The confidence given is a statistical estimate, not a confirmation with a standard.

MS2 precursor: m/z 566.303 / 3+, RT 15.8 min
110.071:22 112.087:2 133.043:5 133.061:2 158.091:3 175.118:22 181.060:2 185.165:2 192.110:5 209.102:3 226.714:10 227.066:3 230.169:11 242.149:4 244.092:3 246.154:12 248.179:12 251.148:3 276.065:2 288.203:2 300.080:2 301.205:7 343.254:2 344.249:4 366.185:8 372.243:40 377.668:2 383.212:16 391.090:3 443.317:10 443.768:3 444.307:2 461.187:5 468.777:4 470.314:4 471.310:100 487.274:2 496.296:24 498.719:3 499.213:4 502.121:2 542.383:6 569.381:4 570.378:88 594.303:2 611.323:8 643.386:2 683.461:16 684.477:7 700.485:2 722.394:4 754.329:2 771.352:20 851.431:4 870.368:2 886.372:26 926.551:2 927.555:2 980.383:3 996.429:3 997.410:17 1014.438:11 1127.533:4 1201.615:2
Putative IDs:
1) [TMT6plex]-AAVVLQDC[Carbamidomethyl]DIHAR, 0.99
Molecular formula: C69[13C]4H122N21[15N]O22S | Calculated mass: 1695.8929 Da | Intensity explained: 85% | Residues whose order the peaks leave open: none
Fragment matches: 175.118 -> y1+, 246.154 -> y2+, 383.212 -> y3+, 192.110 -> y3++, 496.296 -> y4+, 611.323 -> y5+, 771.352 -> y6+, 886.372 -> y7+, 1014.438 -> y8+, 301.205 -> b1+, 372.243 -> b2+, 471.310 -> b3+, 570.378 -> b4+, 683.461 -> b5+, 926.551 -> b7+, 158.091 -> y1-NH3+, 366.185 -> y3-NH3+, 754.329 -> y6-NH3+, 377.668 -> y6-NH3++, 996.429 -> y8-H2O+, 997.410 -> y8-NH3+, 498.719 -> y8-H2O++, 499.213 -> y8-NH3++, 344.249 -> a2+, 443.317 -> a3+, 542.383 -> a4+, 209.102 -> HA internal, 242.149 -> LQ internal, 244.092 -> QD internal, 251.148 -> IH internal, 276.065 -> DC[Carbamidomethyl] internal, 391.090 -> DC[Carbamidomethyl]D internal, 110.071 -> imm(H), 112.087 -> imm(R-NH3), 133.043 -> imm(C(cam)), 230.169 -> cleaved tag, 927.555 -> b7+ isotope

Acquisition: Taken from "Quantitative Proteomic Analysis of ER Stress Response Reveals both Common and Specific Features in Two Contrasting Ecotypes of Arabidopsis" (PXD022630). The origin of the sample is Arabidopsis thaliana. Recorded for this sample: material: whole seedlings. Protease: trypsin. The spectra come from Q Exactive, and fragmentation was by HCD.